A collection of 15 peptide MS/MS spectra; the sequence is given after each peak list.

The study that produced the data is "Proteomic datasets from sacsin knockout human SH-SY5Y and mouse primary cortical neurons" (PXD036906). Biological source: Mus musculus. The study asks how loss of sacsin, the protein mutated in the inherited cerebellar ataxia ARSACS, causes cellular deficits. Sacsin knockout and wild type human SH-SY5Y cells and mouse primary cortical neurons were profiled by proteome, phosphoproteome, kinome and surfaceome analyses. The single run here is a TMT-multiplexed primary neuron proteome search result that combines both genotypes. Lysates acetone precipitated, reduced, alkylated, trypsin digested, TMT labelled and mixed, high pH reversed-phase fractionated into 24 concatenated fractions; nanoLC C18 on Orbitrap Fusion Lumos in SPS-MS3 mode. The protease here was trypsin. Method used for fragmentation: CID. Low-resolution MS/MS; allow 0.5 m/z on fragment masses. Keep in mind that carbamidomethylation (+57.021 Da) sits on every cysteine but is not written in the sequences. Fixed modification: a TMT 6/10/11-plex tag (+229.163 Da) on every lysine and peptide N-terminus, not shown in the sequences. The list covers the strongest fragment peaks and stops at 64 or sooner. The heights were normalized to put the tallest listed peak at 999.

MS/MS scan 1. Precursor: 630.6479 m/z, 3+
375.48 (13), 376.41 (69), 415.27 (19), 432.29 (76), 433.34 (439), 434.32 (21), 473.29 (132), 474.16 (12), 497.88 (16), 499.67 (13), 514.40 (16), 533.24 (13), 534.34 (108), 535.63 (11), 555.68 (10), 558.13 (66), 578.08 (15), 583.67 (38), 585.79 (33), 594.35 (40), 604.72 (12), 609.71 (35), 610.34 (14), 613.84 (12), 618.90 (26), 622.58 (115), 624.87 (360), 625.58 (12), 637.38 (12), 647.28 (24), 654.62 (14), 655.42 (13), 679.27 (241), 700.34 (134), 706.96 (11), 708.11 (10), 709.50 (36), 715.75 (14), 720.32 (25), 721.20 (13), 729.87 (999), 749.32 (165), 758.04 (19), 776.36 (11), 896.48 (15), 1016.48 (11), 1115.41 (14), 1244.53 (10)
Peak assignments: 376.41 (y(1)) | 720.32 (y(4)) | 749.32 (b(4)) | 585.79 (b(7)++) | 618.90 (y(8)-H2O++) | 473.29 (y(2) or b(2)) | 700.34 (b(9)-H2O++ or y(9)-H2O++) | 624.87 (p-H2O+++) | 721.20 (y(4) isotope)
Assignment: ENYLFNCSCPK
Confidence: 99%
Chemical formula: C77[13C]8H130N18[15N]2O24S2 | Monoisotopic mass: 1888.9217 Da | Cleavages seen: 3 of 10 | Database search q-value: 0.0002 | Source protein: Protein-lysine N-trimethyltransferase SMYD5 (Smyd5, Q3TYX3) | Order not fixed by the main ion series: E1-L4, F5-C7, S8-P10

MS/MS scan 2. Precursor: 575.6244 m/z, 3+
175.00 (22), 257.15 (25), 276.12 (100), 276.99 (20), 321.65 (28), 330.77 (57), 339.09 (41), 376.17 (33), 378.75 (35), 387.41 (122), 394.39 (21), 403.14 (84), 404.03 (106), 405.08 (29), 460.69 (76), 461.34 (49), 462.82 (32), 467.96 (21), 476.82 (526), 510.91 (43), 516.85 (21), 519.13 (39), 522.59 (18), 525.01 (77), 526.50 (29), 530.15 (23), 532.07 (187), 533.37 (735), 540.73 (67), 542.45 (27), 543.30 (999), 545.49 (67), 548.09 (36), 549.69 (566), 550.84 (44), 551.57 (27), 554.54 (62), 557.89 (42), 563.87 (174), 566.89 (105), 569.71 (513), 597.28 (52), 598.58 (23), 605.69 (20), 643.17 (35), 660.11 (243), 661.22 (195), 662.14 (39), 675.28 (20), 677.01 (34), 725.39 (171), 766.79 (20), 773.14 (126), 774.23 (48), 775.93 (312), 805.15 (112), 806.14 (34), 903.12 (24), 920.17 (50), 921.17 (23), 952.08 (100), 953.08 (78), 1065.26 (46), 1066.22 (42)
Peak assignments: 175.00 (y(1)) | 276.12 (y(2)) | 404.03 (y(3)) | 532.07 (y(4)) | 660.11 (y(5)) | 773.14 (y(6)) | 387.41 (y(6)++) | 460.69 (y(7)++) | 548.09 (b(3)) | 805.15 (b(5)) | 403.14 (b(5)++) | 476.82 (b(6)++) | 1065.26 (b(7)) | 533.37 (b(7)++) | 597.28 (b(8)++) | 725.39 (b(10)++) | 775.93 (b(11)++) | 643.17 (y(5)-NH3) | 530.15 (b(3)-H2O) | 569.71 (p-H2O+++) | 405.08 (y(3) isotope) | 774.23 (y(6) isotope) | 806.14 (b(5) isotope)
Assignment: SACEQFIQQQTR
Confidence: 99%
Chemical formula: C69[13C]4H118N21[15N]O24S | Monoisotopic mass: 1723.8515 Da | Cleavages seen: 8 of 11 | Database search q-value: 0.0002 | Source protein: Conserved oligomeric Golgi complex subunit 3 (Cog3, Q8CI04) | Order not fixed by the main ion series: S1-C3, E4-Q5

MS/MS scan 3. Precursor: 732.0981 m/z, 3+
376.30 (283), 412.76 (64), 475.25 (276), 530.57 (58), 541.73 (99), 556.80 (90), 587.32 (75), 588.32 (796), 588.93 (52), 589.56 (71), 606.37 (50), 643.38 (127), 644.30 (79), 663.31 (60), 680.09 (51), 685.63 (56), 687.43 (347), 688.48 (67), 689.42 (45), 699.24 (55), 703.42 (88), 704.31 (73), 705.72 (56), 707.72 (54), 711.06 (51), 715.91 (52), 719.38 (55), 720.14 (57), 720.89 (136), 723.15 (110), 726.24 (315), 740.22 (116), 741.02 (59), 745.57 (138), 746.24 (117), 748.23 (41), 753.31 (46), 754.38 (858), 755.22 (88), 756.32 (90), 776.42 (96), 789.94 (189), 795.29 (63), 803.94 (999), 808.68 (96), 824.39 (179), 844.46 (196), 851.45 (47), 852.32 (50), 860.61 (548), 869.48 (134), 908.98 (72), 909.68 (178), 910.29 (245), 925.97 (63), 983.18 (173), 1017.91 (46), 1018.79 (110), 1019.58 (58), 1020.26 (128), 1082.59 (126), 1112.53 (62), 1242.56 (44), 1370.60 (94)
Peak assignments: 376.30 (y(1)) | 475.25 (y(2)) | 588.32 (y(3)) | 687.43 (y(4)) | 824.39 (y(5)) | 412.76 (y(5)++) | 1112.53 (y(7)) | 556.80 (y(7)++) | 606.37 (y(8)++) | 663.31 (y(9)++) | 720.14 (y(10)++) | 776.42 (y(11)++) | 643.38 (b(4)) | 756.32 (b(5)) | 869.48 (b(6)) | 1082.59 (b(8)) | 541.73 (b(8)++) | 1242.56 (b(9)) | 1370.60 (b(10)) | 754.38 (b(11)++) | 803.94 (b(12)++) | 860.61 (b(13)++) | 910.29 (b(14)++) | 745.57 (b(11)-H2O++) | 726.24 (p-H2O+++) | 688.48 (y(4) isotope)
Assignment: GLNELLNVCQHVLVK
Confidence: 99%
Chemical formula: C92[13C]8H170N24[15N]2O26S | Monoisotopic mass: 2193.2709 Da | Cleavages seen: 11 of 14 | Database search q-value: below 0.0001 | Source protein: DNA-directed RNA polymerases I and III subunit RPAC2 (Polr1d, P97304) | Order not fixed by the main ion series: G1-E4

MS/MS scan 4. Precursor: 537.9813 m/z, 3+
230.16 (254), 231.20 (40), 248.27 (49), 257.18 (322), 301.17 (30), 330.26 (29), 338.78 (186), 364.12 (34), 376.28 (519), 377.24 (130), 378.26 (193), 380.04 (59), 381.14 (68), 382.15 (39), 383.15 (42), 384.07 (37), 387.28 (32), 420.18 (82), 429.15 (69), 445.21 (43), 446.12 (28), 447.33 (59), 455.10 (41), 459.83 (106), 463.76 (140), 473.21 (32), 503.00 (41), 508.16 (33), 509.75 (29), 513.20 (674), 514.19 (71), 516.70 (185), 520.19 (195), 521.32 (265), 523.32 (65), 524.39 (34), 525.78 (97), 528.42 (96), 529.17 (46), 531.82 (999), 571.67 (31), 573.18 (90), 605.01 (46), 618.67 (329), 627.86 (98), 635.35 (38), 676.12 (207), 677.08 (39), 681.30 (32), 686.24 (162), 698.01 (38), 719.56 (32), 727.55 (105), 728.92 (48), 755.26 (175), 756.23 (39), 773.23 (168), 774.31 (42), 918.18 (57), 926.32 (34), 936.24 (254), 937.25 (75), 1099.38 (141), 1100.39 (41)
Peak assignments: 376.28 (y(1)) | 513.20 (y(2)) | 257.18 (y(2)++) | 676.12 (y(3)) | 338.78 (y(3)++) | 420.18 (y(4)++) | 926.32 (y(5)) | 463.76 (y(5)++) | 520.19 (y(6)++) | 573.18 (b(3)) | 686.24 (b(4)) | 773.23 (b(5)) | 387.28 (b(5)++) | 936.24 (b(6)) | 1099.38 (b(7)) | 755.26 (b(5)-H2O) | 378.26 (b(5)-H2O++) | 459.83 (b(6)-H2O++) | 618.67 (b(8)++ or y(8)++) | 531.82 (p-H2O+++) | 377.24 (y(1) isotope) | 514.19 (y(2) isotope) | 677.08 (y(3) isotope) | 756.23 (b(5)-H2O isotope) | 774.31 (b(5) isotope) | 937.25 (b(6) isotope) | 1100.39 (b(7) isotope)
Assignment: FPVLSYYHK
Confidence: 99%
Chemical formula: C74[13C]8H120N14[15N]2O17 | Monoisotopic mass: 1610.9226 Da | Cleavages seen: 6 of 8 | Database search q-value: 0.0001 | Source protein: Myotubularin-related protein 9 (Mtmr9, Q9Z2D0) | Order not fixed by the main ion series: F1-V3

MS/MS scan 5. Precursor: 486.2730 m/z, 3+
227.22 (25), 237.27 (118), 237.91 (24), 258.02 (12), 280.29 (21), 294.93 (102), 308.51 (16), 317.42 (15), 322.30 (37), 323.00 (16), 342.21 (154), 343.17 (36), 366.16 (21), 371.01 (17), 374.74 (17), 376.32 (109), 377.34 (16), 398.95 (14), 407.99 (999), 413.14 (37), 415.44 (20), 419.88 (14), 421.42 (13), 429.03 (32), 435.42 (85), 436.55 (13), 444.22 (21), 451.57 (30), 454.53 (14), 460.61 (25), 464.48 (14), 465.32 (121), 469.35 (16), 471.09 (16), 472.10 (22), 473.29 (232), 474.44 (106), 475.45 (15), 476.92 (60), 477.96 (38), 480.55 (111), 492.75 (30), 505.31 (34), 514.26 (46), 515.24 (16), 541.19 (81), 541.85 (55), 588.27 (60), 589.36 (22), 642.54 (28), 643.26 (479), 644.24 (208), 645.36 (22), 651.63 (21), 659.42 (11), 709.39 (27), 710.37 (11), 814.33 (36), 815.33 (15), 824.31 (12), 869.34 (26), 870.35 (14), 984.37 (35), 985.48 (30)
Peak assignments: 376.32 (y(1)) | 473.29 (y(2)) | 237.27 (y(2)++) | 588.27 (y(3)) | 294.93 (y(3)++) | 814.33 (y(5)) | 407.99 (y(5)++) | 472.10 (y(6)++) | 514.26 (b(3)) | 643.26 (b(4)) | 322.30 (b(4)++) | 869.34 (b(6)) | 435.42 (b(6)++) | 984.37 (b(7)) | 492.75 (b(7)++) | 541.19 (b(8)++) | 480.55 (p-H2O+++) | 377.34 (y(1) isotope) | 515.24 (b(3) isotope) | 589.36 (y(3) isotope) | 644.24 (b(4) isotope) | 815.33 (y(5) isotope) | 870.35 (b(6) isotope)
Assignment: GQVEPEDPK
Confidence: 99%
Chemical formula: C58[13C]8H107N13[15N]2O21 | Monoisotopic mass: 1455.7975 Da | Cleavages seen: 5 of 8 | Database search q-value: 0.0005 | Source protein: Opioid growth factor receptor (Ogfr, Q99PG2) | Order not fixed by the main ion series: G1-V3, P5-E6

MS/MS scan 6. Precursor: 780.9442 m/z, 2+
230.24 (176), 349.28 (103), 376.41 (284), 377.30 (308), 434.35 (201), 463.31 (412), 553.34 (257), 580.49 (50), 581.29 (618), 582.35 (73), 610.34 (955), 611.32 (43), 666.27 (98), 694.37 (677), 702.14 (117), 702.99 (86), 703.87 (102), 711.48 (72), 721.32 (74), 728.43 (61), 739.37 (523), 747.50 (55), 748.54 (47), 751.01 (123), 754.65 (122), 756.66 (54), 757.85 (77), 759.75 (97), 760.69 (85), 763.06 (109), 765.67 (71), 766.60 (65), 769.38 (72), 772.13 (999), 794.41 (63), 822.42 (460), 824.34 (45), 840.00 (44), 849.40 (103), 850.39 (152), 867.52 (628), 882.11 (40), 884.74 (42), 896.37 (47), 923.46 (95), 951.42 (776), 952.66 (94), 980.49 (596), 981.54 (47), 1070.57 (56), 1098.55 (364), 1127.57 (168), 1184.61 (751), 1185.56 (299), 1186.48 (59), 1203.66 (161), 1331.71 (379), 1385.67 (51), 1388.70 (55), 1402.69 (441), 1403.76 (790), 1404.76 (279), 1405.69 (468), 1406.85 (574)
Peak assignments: 376.41 (y(1)) | 463.31 (y(2)) | 610.34 (y(3)) | 739.37 (y(4)) | 867.52 (y(5)) | 980.49 (y(6)) | 1127.57 (y(7)) | 1184.61 (y(8)) | 377.30 (b(1)) | 581.29 (b(3)) | 694.37 (b(4)) | 822.42 (b(5)) | 951.42 (b(6)) | 1098.55 (b(7)) | 721.32 (y(4)-H2O) | 849.40 (y(5)-H2O) | 850.39 (y(5)-NH3) | 349.28 (a(1)) | 553.34 (a(3)) | 794.41 (a(5)) | 923.46 (a(6)) | 1070.57 (a(7)) | 434.35 (b(2) or y(5)++) | 772.13 (p-H2O++) | 582.35 (b(3) isotope) | 611.32 (y(3) isotope) | 981.54 (y(6) isotope)
Assignment: FGFLQEFSK
Confidence: 99%
Chemical formula: C70[13C]8H115N13[15N]2O18 | Monoisotopic mass: 1559.8754 Da | Cleavages seen: 8 of 8 | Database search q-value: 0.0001 | Source protein: Contactin-2 (Cntn2, Q61330) | Order not fixed by the main ion series: none

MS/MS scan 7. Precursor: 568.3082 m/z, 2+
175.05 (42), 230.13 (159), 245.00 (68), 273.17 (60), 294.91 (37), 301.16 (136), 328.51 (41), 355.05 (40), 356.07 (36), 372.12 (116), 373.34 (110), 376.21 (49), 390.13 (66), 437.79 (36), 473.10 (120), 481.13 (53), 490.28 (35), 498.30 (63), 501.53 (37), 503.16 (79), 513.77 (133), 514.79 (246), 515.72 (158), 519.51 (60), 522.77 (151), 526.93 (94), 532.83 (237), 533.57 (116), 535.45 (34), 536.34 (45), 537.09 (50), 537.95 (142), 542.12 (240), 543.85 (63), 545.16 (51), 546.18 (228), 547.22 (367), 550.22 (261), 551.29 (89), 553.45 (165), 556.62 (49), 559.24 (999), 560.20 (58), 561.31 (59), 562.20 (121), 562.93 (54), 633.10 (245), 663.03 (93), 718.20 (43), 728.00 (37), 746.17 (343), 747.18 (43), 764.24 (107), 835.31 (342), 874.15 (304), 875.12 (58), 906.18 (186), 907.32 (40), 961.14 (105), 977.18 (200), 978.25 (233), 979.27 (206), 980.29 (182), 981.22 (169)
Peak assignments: 175.05 (y(1)) | 390.13 (y(3)) | 503.16 (y(4)) | 663.03 (y(5)) | 764.24 (y(6)) | 835.31 (y(7)) | 301.16 (b(1)) | 372.12 (b(2)) | 473.10 (b(3)) | 633.10 (b(4)) | 746.17 (b(5)) | 874.15 (b(6)) | 961.14 (b(7)) | 245.00 (y(2)-NH3) | 273.17 (a(1)) | 718.20 (a(5)) | 559.24 (p-H2O++) | 875.12 (b(6) isotope)
Assignment: AATCIQSR
Confidence: 99%
Chemical formula: C43[13C]4H83N14[15N]O15S | Monoisotopic mass: 1134.6018 Da | Cleavages seen: 7 of 7 | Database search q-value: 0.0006 | Source protein: Unconventional myosin-IXa (Myo9a, Q8C170) | Order not fixed by the main ion series: none

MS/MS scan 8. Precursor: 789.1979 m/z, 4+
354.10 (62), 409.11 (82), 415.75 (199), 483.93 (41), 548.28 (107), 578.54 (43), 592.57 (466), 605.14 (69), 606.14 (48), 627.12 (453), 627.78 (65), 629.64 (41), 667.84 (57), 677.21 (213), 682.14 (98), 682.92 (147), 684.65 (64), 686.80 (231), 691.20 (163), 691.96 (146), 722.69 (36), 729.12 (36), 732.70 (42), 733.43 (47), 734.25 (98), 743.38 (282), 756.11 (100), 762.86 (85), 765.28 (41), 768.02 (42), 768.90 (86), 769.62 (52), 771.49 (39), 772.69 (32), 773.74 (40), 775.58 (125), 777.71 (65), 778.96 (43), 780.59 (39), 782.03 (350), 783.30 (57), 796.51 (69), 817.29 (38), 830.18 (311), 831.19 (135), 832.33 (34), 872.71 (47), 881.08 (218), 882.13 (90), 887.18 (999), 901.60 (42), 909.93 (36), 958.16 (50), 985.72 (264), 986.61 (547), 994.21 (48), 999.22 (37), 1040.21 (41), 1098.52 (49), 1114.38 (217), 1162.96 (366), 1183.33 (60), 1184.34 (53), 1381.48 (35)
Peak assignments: 409.11 (y(3)) | 733.43 (y(7)) | 415.75 (y(8)++) | 592.57 (y(11)++) | 796.51 (y(15)++) | 901.60 (y(17)++) | 985.72 (y(19)++) | 677.21 (b(11)++) | 782.03 (b(13)++) | 887.18 (b(15)++) | 1162.96 (b(20)++) | 548.28 (y(5)-NH3) | 830.18 (y(8) or b(14)++)
Assignment: RLLEGSLGEPAPLPLPTPQQPPAGVPHR
Confidence: 90%
Chemical formula: C140[13C]4H234N39[15N]O39 | Monoisotopic mass: 3152.7661 Da | Cleavages seen: 8 of 27 | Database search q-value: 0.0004 | Source protein: Protein bassoon (Bsn, O88737) | Order not fixed by the main ion series: R1-E9, P10-A11, P12-L13, P14-L15, P16-T17, P18-Q20, P22-V25, P26-R28

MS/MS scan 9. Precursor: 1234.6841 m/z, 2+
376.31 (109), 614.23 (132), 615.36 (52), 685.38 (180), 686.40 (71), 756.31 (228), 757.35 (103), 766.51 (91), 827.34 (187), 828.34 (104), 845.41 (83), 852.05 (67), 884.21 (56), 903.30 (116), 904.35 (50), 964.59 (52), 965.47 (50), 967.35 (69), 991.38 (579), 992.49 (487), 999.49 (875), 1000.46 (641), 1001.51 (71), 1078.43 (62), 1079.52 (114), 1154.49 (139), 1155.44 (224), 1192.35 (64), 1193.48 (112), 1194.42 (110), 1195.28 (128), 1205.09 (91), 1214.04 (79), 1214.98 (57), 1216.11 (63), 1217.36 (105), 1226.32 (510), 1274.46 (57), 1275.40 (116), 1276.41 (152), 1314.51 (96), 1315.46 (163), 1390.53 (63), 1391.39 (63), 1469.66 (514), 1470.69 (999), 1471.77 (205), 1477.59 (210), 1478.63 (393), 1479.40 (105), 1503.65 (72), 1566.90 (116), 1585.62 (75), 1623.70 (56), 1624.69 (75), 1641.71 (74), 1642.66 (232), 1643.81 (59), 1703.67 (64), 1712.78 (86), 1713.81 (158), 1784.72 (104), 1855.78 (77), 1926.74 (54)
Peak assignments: 376.31 (y(1)) | 991.38 (y(8)) | 1154.49 (y(9)) | 1469.66 (y(12)) | 1641.71 (y(14)) | 1712.78 (y(15)) | 614.23 (b(4)) | 685.38 (b(5)) | 756.31 (b(6)) | 827.34 (b(7)) | 999.49 (b(9)) | 1314.51 (b(12)) | 1477.59 (b(13)) | 1623.70 (y(14)-H2O) | 1624.69 (y(14)-NH3) | 1078.43 (b(10)-H2O) | 615.36 (b(4) isotope) | 686.40 (b(5) isotope) | 757.35 (b(6) isotope) | 828.34 (b(7) isotope) | 1000.46 (b(9) isotope)
Assignment: LSLAAAAGDPFAYPGAGGLYK
Confidence: 99%
Chemical formula: C110[13C]8H180N24[15N]2O31 | Monoisotopic mass: 2467.3517 Da | Cleavages seen: 8 of 20 | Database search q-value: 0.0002 | Source protein: SRC kinase signaling inhibitor 1 (Srcin1, A0A571BG39) | Order not fixed by the main ion series: L1-A4, G8-D9, P10-A12, P14-Y20

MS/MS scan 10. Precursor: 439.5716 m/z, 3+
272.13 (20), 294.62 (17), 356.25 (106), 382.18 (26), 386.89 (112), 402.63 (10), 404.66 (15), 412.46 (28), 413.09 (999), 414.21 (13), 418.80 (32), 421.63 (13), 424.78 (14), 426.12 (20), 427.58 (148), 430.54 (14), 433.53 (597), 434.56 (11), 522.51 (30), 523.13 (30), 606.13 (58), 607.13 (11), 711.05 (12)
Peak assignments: 272.13 (y(2)) | 426.12 (y(4)) | 356.25 (y(7)++) | 606.13 (b(4)) | 523.13 (b(9)++) | 433.53 (p-H2O+++) | 607.13 (b(4) isotope)
Assignment: STSTPTSPGPR
Confidence: 90%
Chemical formula: C52[13C]4H94N15[15N]O20 | Monoisotopic mass: 1315.6935 Da | Cleavages seen: 3 of 10 | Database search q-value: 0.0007 | Source protein: Ataxin-2-like protein (Atxn2l, Q7TQH0) | Order not fixed by the main ion series: S1-T4, P5-S7, P8-G9, P10-R11

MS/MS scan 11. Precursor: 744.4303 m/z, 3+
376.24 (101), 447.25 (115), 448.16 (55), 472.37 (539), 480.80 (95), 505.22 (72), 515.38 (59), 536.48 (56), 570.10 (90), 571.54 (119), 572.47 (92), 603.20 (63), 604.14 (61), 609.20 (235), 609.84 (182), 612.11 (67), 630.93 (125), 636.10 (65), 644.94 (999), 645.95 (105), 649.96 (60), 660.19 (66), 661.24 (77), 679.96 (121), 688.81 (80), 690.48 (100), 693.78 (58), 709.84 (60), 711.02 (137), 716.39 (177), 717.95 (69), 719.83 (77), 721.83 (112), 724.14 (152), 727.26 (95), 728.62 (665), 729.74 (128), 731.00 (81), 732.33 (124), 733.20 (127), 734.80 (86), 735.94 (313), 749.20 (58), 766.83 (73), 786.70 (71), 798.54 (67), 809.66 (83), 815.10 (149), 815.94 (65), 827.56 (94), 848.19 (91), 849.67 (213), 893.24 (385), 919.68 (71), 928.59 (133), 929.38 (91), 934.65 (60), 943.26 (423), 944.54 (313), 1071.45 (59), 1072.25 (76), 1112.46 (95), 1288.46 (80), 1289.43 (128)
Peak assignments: 376.24 (y(1)) | 447.25 (y(2)) | 943.26 (y(7)) | 472.37 (y(7)++) | 1071.45 (y(9)) | 536.48 (y(9)++) | 480.80 (b(6)++) | 609.20 (b(9)++) | 644.94 (b(10)++) | 815.10 (b(13)++) | 893.24 (b(15)++) | 928.59 (b(16)++)
Assignment: YIHAFVSLGAPWGGVAK
Confidence: 99%
Chemical formula: C102[13C]8H165N23[15N]2O24 | Monoisotopic mass: 2230.2668 Da | Cleavages seen: 7 of 16 | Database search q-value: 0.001 | Source protein: Lysosomal phospholipase A and acyltransferase (Pla2g15, Q8VEB4) | Order not fixed by the main ion series: Y1-V6, S7-L8, P11-G13, G14-V15

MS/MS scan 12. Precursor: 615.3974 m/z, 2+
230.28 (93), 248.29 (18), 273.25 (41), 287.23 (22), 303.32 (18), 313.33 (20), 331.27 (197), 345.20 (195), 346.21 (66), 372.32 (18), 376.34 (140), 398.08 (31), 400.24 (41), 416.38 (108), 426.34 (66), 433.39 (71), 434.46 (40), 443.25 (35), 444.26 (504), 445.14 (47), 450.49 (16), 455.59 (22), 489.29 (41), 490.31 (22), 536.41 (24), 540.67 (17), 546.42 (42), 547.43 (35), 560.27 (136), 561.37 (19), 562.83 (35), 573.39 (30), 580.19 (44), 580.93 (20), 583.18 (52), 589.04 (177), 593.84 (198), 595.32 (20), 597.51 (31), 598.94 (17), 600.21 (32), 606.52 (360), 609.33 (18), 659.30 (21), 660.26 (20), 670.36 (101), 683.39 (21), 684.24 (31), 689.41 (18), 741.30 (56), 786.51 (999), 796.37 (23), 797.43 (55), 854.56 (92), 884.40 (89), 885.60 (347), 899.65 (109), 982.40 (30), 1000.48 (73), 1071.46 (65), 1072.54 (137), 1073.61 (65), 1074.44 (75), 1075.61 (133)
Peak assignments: 376.34 (y(1)) | 489.29 (y(2)) | 560.27 (y(3)) | 345.20 (y(4)++) | 786.51 (y(5)) | 899.65 (y(6)) | 331.27 (b(1)) | 444.26 (b(2)) | 670.36 (b(4)) | 854.56 (b(6)) | 426.34 (b(2)-H2O) | 416.38 (a(2)) | 606.52 (p-H2O++) | 445.14 (b(2) isotope) | 561.37 (y(3) isotope)
Assignment: TIPEAIK
Confidence: 98%
Chemical formula: C51[13C]8H102N10[15N]2O15 | Monoisotopic mass: 1228.7797 Da | Cleavages seen: 6 of 6 | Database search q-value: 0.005 | Source protein: Leucine-rich repeat and calponin homology domain-containing protein 2 (Lrch2, Q3UMG5) | Order not fixed by the main ion series: none

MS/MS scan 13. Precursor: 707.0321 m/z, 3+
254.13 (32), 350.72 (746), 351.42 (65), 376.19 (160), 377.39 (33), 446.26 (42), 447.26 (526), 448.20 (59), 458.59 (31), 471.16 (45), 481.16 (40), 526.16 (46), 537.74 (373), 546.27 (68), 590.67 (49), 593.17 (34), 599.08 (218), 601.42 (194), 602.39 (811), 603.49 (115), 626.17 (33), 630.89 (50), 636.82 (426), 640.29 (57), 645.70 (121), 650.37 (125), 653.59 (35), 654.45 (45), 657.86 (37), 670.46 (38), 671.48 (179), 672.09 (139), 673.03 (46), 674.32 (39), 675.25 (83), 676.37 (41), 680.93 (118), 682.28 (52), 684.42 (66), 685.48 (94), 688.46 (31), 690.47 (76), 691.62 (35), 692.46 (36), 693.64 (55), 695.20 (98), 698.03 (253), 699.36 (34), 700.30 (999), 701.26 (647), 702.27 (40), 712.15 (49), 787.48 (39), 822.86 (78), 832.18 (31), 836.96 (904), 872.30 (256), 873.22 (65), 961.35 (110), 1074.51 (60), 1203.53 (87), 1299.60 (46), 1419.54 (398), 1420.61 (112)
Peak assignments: 376.19 (y(1)) | 447.26 (y(2)) | 700.30 (y(5)) | 350.72 (y(5)++) | 446.26 (b(2)) | 832.18 (b(5)) | 961.35 (b(6)) | 1074.51 (b(7)) | 537.74 (b(7)++) | 1203.53 (b(8)) | 602.39 (b(8)++) | 645.70 (b(9)++) | 1419.54 (b(10)) | 787.48 (b(12)++) | 836.96 (b(13)++) | 872.30 (b(14)++) | 682.28 (y(5)-H2O) | 593.17 (b(8)-H2O++) | 636.82 (b(9)-H2O++) | 675.25 (a(4)) | 448.20 (y(2) isotope) | 1420.61 (b(10) isotope)
Assignment: SEQEEELESEPGVAK
Confidence: 99%
Chemical formula: C84[13C]8H149N19[15N]2O35 | Monoisotopic mass: 2118.0734 Da | Cleavages seen: 10 of 14 | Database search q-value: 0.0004 | Source protein: Mitochondrial transcription rescue factor 1 (Mtres1, Q9CQF4) | Order not fixed by the main ion series: S1-E2, Q3-E5, P11-G12

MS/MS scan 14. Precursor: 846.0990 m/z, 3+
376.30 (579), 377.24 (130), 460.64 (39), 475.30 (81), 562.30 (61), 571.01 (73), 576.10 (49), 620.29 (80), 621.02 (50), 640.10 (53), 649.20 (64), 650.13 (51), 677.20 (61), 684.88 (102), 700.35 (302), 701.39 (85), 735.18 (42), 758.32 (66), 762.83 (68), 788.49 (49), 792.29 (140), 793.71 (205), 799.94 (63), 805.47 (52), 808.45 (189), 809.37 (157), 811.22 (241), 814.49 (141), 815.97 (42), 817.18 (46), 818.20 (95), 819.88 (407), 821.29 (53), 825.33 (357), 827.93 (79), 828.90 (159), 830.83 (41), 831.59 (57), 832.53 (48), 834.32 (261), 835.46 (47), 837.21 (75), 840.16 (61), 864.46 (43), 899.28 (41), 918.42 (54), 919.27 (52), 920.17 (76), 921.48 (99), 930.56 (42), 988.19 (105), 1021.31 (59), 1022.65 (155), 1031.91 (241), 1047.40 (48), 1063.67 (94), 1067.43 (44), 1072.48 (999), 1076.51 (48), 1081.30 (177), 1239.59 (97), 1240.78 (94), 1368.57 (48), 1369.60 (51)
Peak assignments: 376.30 (y(1)) | 475.30 (y(2)) | 562.30 (y(3)) | 792.29 (y(5)) | 649.20 (y(9)++) | 700.35 (b(4)) | 1239.59 (b(10)) | 620.29 (b(10)++) | 1368.57 (b(11)) | 684.88 (b(11)++) | 758.32 (b(12)++) | 930.56 (b(15)++) | 988.19 (b(16)++) | 1081.30 (b(18)++) | 799.94 (b(13)-H2O++) | 921.48 (b(15)-H2O++) | 1022.65 (b(17)-H2O++) | 840.16 (p-H2O+++) | 377.24 (y(1) isotope) | 701.39 (b(4) isotope) | 1240.78 (b(10) isotope) | 1369.60 (b(11) isotope)
Assignment: VEELPGDNGVEFTQDDSVK
Confidence: 99%
Chemical formula: C104[13C]8H176N24[15N]2O40 | Monoisotopic mass: 2535.2746 Da | Cleavages seen: 9 of 18 | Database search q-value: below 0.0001 | Source protein: F-box only protein 2 (Fbxo2, Q80UW2) | Order not fixed by the main ion series: V1-L4, P5-V10, T13-Q14

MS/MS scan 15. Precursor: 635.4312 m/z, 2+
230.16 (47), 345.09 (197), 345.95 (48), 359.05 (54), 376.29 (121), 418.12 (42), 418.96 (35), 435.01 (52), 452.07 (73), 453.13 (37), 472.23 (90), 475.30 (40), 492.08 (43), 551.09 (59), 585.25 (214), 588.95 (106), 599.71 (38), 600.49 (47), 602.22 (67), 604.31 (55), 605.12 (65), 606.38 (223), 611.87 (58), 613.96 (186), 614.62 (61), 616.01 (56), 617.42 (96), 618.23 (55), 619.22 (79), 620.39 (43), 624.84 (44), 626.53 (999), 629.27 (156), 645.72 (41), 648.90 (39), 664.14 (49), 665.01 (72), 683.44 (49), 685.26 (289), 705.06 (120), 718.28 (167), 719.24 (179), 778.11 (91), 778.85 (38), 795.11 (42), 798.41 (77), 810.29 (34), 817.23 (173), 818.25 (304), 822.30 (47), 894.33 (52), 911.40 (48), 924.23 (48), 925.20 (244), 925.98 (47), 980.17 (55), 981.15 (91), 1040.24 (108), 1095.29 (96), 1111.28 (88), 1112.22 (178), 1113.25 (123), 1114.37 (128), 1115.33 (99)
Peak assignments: 376.29 (y(1)) | 475.30 (y(2)) | 685.26 (y(4)) | 798.41 (y(5)) | 472.23 (b(2)) | 585.25 (b(3)) | 626.53 (p-H2O++)
Assignment: EILPLVK
Confidence: 90%
Chemical formula: C55[13C]8H110N10[15N]2O14 | Monoisotopic mass: 1268.8474 Da | Cleavages seen: 4 of 6 | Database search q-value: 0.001 | Source protein: Serine/threonine-protein phosphatase 4 regulatory subunit 4 (Ppp4r4, Q8C0Y0) | Order not fixed by the main ion series: E1-I2, P4-L5